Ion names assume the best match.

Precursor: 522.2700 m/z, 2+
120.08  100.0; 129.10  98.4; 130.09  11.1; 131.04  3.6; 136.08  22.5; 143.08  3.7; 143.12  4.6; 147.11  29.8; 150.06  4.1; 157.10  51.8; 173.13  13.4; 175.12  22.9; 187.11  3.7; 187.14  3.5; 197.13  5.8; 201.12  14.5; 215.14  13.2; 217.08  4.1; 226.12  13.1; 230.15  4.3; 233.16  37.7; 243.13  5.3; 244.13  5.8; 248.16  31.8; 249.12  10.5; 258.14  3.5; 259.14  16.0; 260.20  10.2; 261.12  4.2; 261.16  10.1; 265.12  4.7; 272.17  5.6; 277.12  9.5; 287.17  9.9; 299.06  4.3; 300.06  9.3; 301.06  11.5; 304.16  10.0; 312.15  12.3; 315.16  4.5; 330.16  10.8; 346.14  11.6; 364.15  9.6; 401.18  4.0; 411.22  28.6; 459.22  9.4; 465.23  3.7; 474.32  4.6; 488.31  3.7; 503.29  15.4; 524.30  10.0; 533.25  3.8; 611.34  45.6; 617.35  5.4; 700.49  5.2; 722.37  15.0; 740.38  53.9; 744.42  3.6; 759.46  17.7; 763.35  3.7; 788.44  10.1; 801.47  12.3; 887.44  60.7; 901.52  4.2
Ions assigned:
ion	m/z
y1	147.11
y2	248.16
y3	411.22
y4	524.30
y5	611.34
y6	740.38
y7	887.44
b1	157.10
b2	304.16
y1-17	130.09
y2-18	230.15
y6-18	722.37
a1	129.10
int(SL-28)	173.13
int(SL)	201.12
int(ES)	217.08
int(FE-28)	249.12
int(YT)	265.12
int(FE)	277.12
int(ESL-18)	312.15
int(ESL)	330.16
int(FES-18)	346.14
int(FES)	364.15
int(SLYT)	465.23
Imm-F	120.08
Imm-Y	136.08
Best hit: (carb)-LFESLYTK
Reliability: confident, 99%
Modified residues: carbamylation on the N-terminus | Molecular formula: C49H74N10O15 | Error: -7.7 ppm | Protein's organism: Homo sapiens | Precursor neutral mass: 1042.525 Da

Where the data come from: The sample analysed here came from Homo sapiens. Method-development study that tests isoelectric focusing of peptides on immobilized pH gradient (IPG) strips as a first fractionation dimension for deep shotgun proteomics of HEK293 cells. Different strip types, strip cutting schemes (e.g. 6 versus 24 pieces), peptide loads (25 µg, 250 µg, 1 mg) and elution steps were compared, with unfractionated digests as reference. Recorded for this sample: run type: fraction series; strain: HEK293; material: cells; dose: 1 mg peptide; fraction: 01. Digest: trypsin. Fragmented using HCD.